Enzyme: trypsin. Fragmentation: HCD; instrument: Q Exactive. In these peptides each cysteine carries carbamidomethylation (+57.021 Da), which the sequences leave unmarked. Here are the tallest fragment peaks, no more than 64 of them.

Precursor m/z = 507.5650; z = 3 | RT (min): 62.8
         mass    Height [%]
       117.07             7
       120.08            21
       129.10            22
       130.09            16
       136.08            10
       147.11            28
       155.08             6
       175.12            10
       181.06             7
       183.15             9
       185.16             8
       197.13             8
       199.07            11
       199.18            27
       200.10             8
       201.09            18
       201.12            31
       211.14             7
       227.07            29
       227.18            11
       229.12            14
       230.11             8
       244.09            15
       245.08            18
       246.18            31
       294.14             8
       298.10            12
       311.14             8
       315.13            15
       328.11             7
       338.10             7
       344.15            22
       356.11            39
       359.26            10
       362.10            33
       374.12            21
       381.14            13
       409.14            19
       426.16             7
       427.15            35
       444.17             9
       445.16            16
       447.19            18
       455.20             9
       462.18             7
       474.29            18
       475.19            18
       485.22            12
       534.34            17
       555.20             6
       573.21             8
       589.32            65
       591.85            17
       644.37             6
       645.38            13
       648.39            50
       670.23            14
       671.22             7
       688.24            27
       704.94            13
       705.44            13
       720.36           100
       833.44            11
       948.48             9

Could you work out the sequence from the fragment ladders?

The precursor m/z of 507.5650 at charge 3+ translates to a neutral mass of 1519.673 Da.

Reading from the C-terminal end, the y series starts at water plus a proton (19.018):
y1 147.11: +128.09 = K
y2 246.18: +99.07 = V
y3 359.26: +113.08 = L/I
y4 474.29: +115.03 = D
y5 589.32: +115.03 = D
y6 720.36: +131.04 = M
y7 833.44: +113.08 = L/I
y8 948.48: +115.04 = D
From the last y ion to the whole peptide (MH+): 572.20 = residues not identified by this step

b series | from N-terminus | start H+ (1.007):
b2 245.08: +244.07 = a gap that could be D + E, or M(+15.99) + P
b3 374.12: +129.04 = E
b4 445.16: +71.04 = A
b5 573.21: +128.05 = Q
b6 688.24: +115.03 = D

What the steps support is [gap 244.07]EAQDLMDDLVK; they leave the rest open. Mass does not tell L from I, so L stands for either.

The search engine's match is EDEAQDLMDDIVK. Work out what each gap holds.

ED accounts for the 244.07 gap (calc. 244.070).
Peptide mass: 1519.671 Da (calculated).

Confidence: 0.99
What each peak is:
129.10 y1-18
130.09 y1-17
147.11 y1
200.10 internal AQ
201.09 internal EA
201.12 internal DL-28
227.07 b2-18
229.12 internal DL
244.09 internal QD
245.08 b2
246.18 y2
315.13 internal AQD
344.15 internal DDI
356.11 b3-18
359.26 y3
362.10 internal MDD
374.12 b3
427.15 b4-18
444.17 internal DEAQ
445.16 b4
474.29 y4
475.19 internal DLMD
555.20 b5-18
573.21 b5
589.32 y5
670.23 b6-18
688.24 b6
720.36 y6
833.44 y7
948.48 y8